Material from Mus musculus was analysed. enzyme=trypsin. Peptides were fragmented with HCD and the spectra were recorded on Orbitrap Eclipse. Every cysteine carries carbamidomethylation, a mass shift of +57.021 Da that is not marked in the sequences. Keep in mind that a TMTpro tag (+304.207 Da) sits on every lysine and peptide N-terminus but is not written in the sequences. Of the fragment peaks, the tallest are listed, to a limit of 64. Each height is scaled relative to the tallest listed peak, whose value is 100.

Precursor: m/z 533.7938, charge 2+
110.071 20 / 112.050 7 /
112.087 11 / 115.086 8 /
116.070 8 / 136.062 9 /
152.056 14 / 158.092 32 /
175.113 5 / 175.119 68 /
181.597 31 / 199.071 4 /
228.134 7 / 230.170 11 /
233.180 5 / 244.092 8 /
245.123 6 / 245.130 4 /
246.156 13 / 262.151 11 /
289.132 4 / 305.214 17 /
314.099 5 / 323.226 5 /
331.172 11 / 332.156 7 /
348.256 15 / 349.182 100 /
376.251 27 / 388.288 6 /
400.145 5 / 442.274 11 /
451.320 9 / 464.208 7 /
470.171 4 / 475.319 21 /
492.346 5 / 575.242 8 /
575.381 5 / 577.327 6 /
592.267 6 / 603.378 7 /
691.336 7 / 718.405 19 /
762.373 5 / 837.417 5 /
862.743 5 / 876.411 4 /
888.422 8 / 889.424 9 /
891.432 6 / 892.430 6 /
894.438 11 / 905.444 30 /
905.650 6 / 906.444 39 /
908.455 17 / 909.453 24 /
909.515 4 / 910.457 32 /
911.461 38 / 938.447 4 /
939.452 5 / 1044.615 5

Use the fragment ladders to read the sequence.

The neutral mass is 1065.573 Da for the 2+ precursor at m/z 533.7938.

y ladder as read from the C-terminus, with water plus a proton (19.018) as the base:
y1 175.119: +156.101 = R
y2 262.151: +87.032 = S
y3 349.182: +87.031 = S
y4 464.208: +115.026 = a mass that would fit D
y5 592.267: +128.059 = Q
y6 691.336: +99.069 = V
End of the y ladder to MH+: 375.24 = A with the terminal +304.21

The b-ion series, read from the N-terminus, with a start of 1.007 (one proton):
b1 376.251: +375.244 = A with the terminal +304.21
b2 475.319: +99.068 = V
b3 603.378: +128.059 = Q
b4 718.405: +115.027 = a mass that would fit D
The whole peptide (MH+ - H2O) lies 330.16 above the last b ion, matching a stretch of undetermined residues

Putting the steps together: AVQ[115.027 Da]SSR. This is not a full sequence.

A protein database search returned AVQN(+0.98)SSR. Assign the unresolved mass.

The gap of 115.027 is N(+0.98), calculated 115.027.
Peptide mass: 1065.574 Da (calculated).

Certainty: confident
Fragment assignments: {"112.087": "Imm-R-NH3", "158.092": "y1-NH3", "175.119": "y1", "228.134": "VQ internal", "244.092": "QN(+0.98) internal", "245.123": "y2-NH3", "262.151": "y2", "305.214": "cleaved tag", "331.172": "y3-H2O", "332.156": "y3-NH3", "348.256": "a1", "349.182": "y3", "376.251": "b1", "464.208": "y4", "475.319": "b2", "575.242": "y5-NH3", "575.381": "a3", "592.267": "y5", "603.378": "b3", "691.336": "y6", "718.405": "b4"}